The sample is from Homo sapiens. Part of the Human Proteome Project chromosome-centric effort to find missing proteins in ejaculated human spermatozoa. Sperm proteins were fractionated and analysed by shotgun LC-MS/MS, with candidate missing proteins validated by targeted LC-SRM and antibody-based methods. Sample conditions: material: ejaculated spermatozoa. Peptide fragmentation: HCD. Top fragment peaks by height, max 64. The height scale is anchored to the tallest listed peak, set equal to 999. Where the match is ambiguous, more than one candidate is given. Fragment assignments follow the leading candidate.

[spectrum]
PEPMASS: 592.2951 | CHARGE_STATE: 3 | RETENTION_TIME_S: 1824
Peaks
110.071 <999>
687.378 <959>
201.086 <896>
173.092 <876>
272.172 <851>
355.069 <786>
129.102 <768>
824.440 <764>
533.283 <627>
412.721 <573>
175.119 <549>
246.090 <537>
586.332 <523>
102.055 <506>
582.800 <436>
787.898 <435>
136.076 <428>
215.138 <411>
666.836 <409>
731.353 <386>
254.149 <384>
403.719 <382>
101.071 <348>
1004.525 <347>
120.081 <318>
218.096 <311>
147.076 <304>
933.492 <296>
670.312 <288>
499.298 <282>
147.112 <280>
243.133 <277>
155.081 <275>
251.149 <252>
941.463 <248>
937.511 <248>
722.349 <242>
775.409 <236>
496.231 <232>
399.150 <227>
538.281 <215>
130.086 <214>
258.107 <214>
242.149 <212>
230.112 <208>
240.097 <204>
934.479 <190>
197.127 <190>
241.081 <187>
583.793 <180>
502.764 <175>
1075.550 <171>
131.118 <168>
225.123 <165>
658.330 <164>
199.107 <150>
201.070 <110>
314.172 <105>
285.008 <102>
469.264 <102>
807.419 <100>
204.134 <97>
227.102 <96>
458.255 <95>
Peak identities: 175.119 -> y1+, 533.283 -> y4+, 775.409 -> y6+, 933.492 -> y8+, 1004.525 -> y9+, 502.764 -> y9++, 1075.550 -> y10+, 538.281 -> y10++, 666.836 -> y12++, 731.353 -> y13++, 787.898 -> y14++, 201.086 -> b2+, 314.172 -> b3+, 658.330 -> y12-NH3++, 722.349 -> y13-H2O++, 173.092 -> a2+, 230.112 -> int AAS, 101.071 -> immonium Q, 102.055 -> immonium E, 120.081 -> immonium F
Proposed peptide: AELEEQAASANKPNFR (almost certain)
Modifications: none
Chemical formula: C75H119N23O27
Precursor error: -0.6 ppm
Share of listed intensity explained: 34%
Precursor neutral mass: 1773.863 Da
Order not shown by the fragments: A1-E2, E5-Q6, S9-A10, N11-K12, P13-F15